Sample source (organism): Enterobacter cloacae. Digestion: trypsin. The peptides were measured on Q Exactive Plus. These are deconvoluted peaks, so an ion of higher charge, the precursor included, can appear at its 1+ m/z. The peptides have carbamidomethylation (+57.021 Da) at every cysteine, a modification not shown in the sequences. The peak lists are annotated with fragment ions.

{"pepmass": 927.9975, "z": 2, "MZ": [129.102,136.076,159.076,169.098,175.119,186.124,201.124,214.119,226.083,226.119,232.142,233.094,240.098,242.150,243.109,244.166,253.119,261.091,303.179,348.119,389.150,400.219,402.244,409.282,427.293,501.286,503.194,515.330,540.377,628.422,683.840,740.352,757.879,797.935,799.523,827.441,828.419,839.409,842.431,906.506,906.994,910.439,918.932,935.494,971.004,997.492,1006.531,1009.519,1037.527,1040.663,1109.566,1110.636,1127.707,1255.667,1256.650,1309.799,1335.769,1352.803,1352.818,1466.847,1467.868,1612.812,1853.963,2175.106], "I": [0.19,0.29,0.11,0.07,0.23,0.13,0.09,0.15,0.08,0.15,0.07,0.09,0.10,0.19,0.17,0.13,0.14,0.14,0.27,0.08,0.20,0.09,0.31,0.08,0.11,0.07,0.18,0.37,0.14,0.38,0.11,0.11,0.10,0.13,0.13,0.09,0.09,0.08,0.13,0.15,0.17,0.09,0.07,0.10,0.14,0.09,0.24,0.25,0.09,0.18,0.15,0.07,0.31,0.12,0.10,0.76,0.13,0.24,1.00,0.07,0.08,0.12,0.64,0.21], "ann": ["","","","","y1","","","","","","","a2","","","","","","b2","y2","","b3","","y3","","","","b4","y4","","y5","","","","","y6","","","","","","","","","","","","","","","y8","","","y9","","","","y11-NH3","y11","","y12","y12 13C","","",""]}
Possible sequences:
  MEQNPQSQLK(carb)LLVQR, probability 90%
PTMs: carbamylation on K10
Formula: C78H135N25O25S
Calculated monoisotopic mass: 1853.9782 Da
Precursor mass error: +1.2 ppm
Share of listed intensity explained: 29%
Order not shown by the fragments: M1-E2, P5-Q6, Q8-L9